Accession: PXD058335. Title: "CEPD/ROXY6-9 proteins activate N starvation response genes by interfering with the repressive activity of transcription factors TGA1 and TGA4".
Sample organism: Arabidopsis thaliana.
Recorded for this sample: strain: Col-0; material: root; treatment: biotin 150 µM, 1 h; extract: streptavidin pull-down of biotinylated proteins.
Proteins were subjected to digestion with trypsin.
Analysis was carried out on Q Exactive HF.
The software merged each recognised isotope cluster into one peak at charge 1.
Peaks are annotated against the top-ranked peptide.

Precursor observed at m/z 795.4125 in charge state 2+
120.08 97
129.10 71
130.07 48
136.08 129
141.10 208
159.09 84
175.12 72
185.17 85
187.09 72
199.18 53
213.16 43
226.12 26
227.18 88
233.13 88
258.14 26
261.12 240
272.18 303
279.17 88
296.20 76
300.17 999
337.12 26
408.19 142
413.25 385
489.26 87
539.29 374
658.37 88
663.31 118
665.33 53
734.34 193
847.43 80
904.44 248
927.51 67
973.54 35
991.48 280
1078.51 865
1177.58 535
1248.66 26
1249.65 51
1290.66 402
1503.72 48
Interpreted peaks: [(300.17, "b2"), (1078.51, "y10"), (1177.58, "y11"), (1290.66, "y12"), (413.25, "b3"), (272.18, "a2"), (991.48, "y9"), (904.44, "y8"), (734.34, "y6"), (663.31, "y5"), (489.26, "y4"), (185.17, "int(LV-CO)"), (159.09, "imm(W)"), (175.12, "y1"), (213.16, "int(LV)"), (258.14, "int(SGL)")]
What it could be:
- LWLVSSGLAC(pam)GAWR: fairly high
Mods: propionamide on C10
Elemental formula: C73H112N20O18S
Calculated monoisotopic mass: 1588.8184 Da
Precursor mass error: -5.0 ppm
Cleavages seen: 9 of 13
Residues whose order the peaks leave open: L1-W2, G7-L8, G11-W13